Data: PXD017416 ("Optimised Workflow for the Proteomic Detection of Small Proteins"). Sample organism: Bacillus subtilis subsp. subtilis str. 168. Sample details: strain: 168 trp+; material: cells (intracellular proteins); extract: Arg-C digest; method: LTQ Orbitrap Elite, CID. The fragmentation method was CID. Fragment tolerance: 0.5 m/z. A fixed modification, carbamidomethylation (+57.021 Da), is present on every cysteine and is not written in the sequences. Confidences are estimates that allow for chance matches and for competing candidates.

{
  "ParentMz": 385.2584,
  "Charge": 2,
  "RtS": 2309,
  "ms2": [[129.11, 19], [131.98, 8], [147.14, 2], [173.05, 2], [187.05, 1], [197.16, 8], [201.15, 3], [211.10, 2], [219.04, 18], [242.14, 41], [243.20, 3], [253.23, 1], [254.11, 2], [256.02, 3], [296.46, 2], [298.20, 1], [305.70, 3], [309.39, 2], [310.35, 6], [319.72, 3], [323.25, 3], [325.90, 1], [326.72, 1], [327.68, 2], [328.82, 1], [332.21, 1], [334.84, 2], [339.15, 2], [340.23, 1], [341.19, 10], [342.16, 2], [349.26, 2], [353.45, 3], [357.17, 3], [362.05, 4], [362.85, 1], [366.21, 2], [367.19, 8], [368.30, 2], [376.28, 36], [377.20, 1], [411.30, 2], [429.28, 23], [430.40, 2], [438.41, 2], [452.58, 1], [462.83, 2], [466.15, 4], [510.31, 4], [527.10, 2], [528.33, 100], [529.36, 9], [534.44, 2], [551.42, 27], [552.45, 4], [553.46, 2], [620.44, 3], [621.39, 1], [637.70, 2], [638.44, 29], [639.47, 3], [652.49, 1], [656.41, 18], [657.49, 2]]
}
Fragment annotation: 131.98 -> y1; 201.15 -> y2-H2O; 219.04 -> y2; 242.14 -> b2; 323.25 -> b3-H2O; 341.19 -> b3; 376.28 -> precursor-H2O 2+; 411.30 -> y4-H2O; 429.28 -> y4; 430.40 -> y4 13C; 510.31 -> y5-H2O; 528.33 -> y5; 529.36 -> y5 13C; 534.44 -> b5-NH3; 551.42 -> b5; 552.45 -> b5 13C; 620.44 -> b6-H2O; 638.44 -> b6; 656.41 -> y6; 657.49 -> y6 13C
Best candidate: IKVPLSL
Conf.: 0.99
Modified residues: none; Molecular formula: C37H68N8O9; Precursor mass error: -11.3 ppm; Explained intensity: 74%; Bond coverage: 5 of 6; Order not fixed by the main ion series: P4-L5